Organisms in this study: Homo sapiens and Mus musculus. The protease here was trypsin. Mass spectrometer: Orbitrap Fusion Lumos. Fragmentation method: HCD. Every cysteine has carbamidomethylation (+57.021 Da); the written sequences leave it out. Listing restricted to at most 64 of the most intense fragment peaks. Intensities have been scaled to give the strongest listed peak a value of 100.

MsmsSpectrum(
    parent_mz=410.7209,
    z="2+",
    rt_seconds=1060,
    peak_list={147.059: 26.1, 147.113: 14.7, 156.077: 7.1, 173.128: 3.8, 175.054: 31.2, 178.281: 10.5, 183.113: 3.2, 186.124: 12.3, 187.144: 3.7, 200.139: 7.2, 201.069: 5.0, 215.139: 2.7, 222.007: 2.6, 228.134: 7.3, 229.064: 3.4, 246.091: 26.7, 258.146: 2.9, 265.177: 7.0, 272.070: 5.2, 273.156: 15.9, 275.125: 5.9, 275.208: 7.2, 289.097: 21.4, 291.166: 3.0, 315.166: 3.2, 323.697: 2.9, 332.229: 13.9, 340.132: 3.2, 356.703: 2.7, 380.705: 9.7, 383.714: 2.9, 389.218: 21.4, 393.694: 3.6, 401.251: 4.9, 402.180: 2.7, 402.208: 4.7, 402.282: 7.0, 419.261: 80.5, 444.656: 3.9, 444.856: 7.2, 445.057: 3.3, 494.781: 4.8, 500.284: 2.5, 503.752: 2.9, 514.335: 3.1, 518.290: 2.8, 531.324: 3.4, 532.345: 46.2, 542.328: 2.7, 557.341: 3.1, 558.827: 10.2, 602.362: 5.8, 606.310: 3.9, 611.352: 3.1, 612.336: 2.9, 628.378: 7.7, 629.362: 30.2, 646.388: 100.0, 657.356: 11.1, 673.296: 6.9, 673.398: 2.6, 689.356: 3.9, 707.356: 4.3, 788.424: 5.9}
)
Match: [Carbamyl]-MNISGKK - 90%
Mods: carbamylation on the N-terminus
Chemical formula: C33H61N11O11S
Theoretical neutral mass: 819.4273 Da
Mass error: -0.0 ppm
Matched intensity: 66%
Backbone bonds with an ion: 6 of 6
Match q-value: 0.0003
Source protein: ADP-ribosylation factor GTPase-activating protein 3 (ARFGAP3, Q9NP61)
Species: Homo sapiens
Marked peaks:
a1	147.059
y1	147.113
b1	175.054
internal GK	186.124
internal NI-28	200.139
internal NI	228.134
internal ISG	258.146
b2-17	272.070
internal SGK	273.156
y2	275.208
b2	289.097
internal NIS	315.166
y6^2+	323.697
y3	332.229
y4-18	401.251
b3	402.180
parent-17^2+	402.208
y4	419.261
y5-18	514.335
y5	532.345
y6-18	628.378
y6-17	629.362
y6	646.388